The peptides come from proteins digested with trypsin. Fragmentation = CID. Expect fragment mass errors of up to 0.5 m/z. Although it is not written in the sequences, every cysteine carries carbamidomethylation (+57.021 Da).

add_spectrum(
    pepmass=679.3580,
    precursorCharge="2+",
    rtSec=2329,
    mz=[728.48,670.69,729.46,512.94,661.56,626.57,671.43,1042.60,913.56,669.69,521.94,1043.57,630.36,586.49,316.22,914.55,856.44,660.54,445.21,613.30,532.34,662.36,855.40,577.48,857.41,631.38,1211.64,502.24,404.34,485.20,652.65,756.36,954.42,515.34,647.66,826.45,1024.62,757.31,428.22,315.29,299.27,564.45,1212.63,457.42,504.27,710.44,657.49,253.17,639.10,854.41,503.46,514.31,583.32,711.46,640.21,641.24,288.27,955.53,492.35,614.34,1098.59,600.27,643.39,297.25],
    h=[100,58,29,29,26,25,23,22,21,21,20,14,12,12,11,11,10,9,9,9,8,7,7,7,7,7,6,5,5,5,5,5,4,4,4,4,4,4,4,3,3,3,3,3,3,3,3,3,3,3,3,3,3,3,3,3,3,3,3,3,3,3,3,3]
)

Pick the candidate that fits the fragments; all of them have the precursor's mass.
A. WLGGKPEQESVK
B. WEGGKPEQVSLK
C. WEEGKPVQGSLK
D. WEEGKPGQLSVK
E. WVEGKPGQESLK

The answer is C.

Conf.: confident, 99%
Peak identities: 288.27 = a2; 316.22 = b2 or y6^2; 404.34 = y4; 445.21 = b3; 457.42 = y9^2; 502.24 = b4; 512.94 = y10-H2O^2; 514.31 = y5-H2O; 515.34 = y5-NH3; 521.94 = y10^2; 532.34 = y5; 586.49 = y11^2; 613.30 = b5-NH3; 630.36 = b5; 670.69 = parent-H2O^2; 728.48 = y7; 729.46 = y7+i; 826.45 = b7; 856.44 = y8; 857.41 = y8+i; 913.56 = y9; 914.55 = y9+i; 954.42 = b8; 955.53 = b8+i; 1024.62 = y10-H2O; 1042.60 = y10; 1043.57 = y10+i; 1098.59 = b10; 1211.64 = b11; 1212.63 = b11+i